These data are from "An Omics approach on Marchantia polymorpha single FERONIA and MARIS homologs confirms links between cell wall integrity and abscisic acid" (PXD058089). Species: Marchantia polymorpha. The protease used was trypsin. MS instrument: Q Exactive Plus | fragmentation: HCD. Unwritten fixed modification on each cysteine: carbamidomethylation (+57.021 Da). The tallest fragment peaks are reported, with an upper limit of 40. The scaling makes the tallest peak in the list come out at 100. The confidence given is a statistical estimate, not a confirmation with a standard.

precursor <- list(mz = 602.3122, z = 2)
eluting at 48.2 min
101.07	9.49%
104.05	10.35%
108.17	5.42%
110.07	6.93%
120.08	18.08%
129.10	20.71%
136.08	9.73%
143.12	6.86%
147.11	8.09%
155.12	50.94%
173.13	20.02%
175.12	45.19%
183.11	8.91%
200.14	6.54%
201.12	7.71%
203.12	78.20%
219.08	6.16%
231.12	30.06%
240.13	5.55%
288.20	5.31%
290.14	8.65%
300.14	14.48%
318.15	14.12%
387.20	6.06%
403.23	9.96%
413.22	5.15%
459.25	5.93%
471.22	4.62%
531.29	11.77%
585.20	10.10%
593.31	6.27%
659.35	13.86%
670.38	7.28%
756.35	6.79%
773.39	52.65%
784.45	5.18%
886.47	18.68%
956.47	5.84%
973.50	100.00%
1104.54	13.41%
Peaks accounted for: 175.12: y1 +R | 290.14: y2 +D | 403.23: y3 +I | 531.29: y4 +Q | 659.35: y5 +Q | 773.39: y6 +N | 387.20: y6^2 | 886.47: y7 +I | 973.50: y8 +S | 1104.54: y9 +M | 231.12: b2 +VM | 318.15: b3 +S | 756.35: y6-NH3 | 956.47: y8-NH3 | 300.14: b3-H2O | 413.22: b4-H2O | 203.12: a2 | 593.31: precursor-H2O^2 | 173.13: SI-CO internal | 183.11: SI-H2O internal | 201.12: SI internal | 219.08: MS internal | 101.07: Imm-Q | 104.05: Imm-M
Suggested sequence: VMSINQQIDR (confidence 0.99)
Theoretical neutral mass: 1202.6078 Da
Neutral mass: 1202.610 Da